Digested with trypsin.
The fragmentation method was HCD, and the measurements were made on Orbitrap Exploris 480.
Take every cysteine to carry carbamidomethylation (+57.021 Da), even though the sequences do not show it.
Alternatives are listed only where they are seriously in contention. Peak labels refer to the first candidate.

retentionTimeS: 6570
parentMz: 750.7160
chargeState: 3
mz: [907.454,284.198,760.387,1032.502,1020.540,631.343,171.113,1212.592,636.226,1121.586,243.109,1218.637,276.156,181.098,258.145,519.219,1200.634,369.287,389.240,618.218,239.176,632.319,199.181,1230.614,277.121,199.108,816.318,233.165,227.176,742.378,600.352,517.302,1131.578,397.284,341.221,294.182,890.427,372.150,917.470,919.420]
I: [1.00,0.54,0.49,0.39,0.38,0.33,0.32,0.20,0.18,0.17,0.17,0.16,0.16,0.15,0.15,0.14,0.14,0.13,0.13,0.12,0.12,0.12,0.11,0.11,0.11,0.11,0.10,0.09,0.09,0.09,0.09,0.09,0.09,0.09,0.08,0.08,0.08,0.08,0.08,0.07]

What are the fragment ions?
276.156 -> y2; 389.240 -> y3; 517.302 -> y4; 631.343 -> y5; 760.387 -> y6; 907.454 -> y7; 1020.540 -> y8; 1121.586 -> y9; 1218.637 -> y10; 171.113 -> b2; 284.198 -> b3; 397.284 -> b4; 917.470 -> b10; 1032.502 -> b11; 1230.614 -> b13; 258.145 -> y2-H2O; 742.378 -> y6-H2O; 890.427 -> y7-NH3; 1200.634 -> y10-H2O; 1212.592 -> b13-H2O; 369.287 -> a4; 181.098 -> int PT-H2O; 199.108 -> int PT; 199.181 -> int II-CO; 227.176 -> int II; 243.109 -> int NQ; 277.121 -> int FE; 341.221 -> int GIIG; 372.150 -> int ENQ; 519.219 -> int FENQ

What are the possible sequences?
{"IGIIGGSGFDDPTLFENQIEK": "99%"}

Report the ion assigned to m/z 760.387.
What appears at m/z 760.387 is y6, namely the last 6 residues (ENQIEK), charge 1+.